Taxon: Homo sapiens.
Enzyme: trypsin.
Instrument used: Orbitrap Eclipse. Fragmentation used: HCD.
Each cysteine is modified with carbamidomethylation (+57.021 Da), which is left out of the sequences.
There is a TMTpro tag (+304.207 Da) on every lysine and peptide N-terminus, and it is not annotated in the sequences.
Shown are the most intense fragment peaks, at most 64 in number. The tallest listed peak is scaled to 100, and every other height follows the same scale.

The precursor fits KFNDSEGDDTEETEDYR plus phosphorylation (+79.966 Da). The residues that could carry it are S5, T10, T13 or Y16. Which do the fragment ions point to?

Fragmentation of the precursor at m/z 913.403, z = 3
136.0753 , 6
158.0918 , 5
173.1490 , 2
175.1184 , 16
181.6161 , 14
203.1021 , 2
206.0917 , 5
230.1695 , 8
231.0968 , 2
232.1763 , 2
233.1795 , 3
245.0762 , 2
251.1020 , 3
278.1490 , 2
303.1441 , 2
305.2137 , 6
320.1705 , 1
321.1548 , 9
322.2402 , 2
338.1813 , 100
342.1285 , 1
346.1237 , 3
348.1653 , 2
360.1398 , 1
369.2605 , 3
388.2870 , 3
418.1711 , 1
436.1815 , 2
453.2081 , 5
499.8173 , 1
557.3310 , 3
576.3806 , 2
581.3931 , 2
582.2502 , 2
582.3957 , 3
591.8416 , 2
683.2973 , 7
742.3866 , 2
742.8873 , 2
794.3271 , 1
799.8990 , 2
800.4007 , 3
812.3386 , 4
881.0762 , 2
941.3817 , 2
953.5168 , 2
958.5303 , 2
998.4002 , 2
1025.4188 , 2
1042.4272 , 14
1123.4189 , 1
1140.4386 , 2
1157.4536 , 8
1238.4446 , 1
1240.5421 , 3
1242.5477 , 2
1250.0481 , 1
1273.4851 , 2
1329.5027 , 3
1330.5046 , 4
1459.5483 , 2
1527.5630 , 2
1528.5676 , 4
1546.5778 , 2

Take y8 at 1042.4272, y9 at 1157.4536 and y11 at 1329.5027: this evidence fits S5 and not T10. With the modification on S5 there is a fit to y5 at 683.2973, y8 at 1042.4272 and y9 at 1157.4536; with it on T13 there is not. With the modification on S5 there is a fit to y2 at 338.1813, y8 at 1042.4272 and y9 at 1157.4536; with it on Y16 there is not. Position of the modification: S5. Written out: KFNDS[Phospho]EGDDTEETEDYR.

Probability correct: 99%
Interpreted peaks: 136.0753 is imm. Y, 158.0918 is y1-NH3, 175.1184 is y1, 203.1021 is internal TE-CO, 231.0968 is internal TE, 245.0762 is internal ED, 305.2137 is whole tag, 320.1705 is y2-H2O, 321.1548 is y2-NH3, 338.1813 is y2, 342.1285 is internal TEE-H2O, 346.1237 is internal DTE, 360.1398 is internal TEE, 369.2605 is b1 2+, 436.1815 is y3-NH3, 453.2081 is y3, 499.8173 is b3 2+, 557.3310 is b4 2+, 582.2502 is y4, 591.8416 is b5-H3PO4 2+, 683.2973 is y5, 742.3866 is b8-H3PO4 2+, 742.8873 is b8-H3PO4 2+ isotope, 794.3271 is y6-H2O, 799.8990 is b9-H3PO4 2+, 800.4007 is b9-H3PO4 2+ isotope, 812.3386 is y6, 941.3817 is y7, 1042.4272 is y8, 1140.4386 is y9-NH3, 1157.4536 is y9, 1329.5027 is y11, 1330.5046 is y11 isotope, 1527.5630 is y13-H3PO4, 1528.5676 is y13-H3PO4 isotope